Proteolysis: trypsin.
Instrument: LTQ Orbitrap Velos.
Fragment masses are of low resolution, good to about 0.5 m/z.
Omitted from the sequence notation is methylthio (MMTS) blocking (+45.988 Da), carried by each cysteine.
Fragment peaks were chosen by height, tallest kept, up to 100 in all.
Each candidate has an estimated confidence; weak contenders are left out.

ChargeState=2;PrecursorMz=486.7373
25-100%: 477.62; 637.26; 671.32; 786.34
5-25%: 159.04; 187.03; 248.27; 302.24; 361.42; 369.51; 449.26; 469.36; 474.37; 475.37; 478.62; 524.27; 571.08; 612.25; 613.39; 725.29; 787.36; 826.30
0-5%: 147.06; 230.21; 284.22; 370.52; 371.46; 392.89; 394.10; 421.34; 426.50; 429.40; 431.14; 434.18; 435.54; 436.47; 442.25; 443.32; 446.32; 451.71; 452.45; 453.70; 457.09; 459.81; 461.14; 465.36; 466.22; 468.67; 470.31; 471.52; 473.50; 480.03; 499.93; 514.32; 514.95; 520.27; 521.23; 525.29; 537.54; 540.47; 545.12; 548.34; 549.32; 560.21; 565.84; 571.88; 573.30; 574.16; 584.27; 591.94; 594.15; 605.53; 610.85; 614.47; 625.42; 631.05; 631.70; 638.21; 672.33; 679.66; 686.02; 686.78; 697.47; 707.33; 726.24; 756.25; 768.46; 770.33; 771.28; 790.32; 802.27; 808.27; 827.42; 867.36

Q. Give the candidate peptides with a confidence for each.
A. DADFYLTK
Posterior probability: 0.99

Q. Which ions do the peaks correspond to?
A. a2 159.04; b2 187.03; y2-H2O 230.21; y2 248.27; b3 302.24; y3 361.42; b4-H2O 431.14; b4 449.26; precursor-H2O++ 477.62; y4 524.27; y4 isotope 525.29; b5 612.25; y5 671.32; y5 isotope 672.33; b6-H2O 707.33; b6 725.29; b6 isotope 726.24; y6 786.34; y6 isotope 787.36; b7-H2O 808.27; b7 826.30; b7 isotope 827.42

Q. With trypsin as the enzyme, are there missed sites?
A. None.

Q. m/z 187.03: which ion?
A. That peak, m/z 187.03, is b2: the first 2 residues (DA), charge 1+.

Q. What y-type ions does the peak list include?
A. y2, y3, y4, y5 and y6.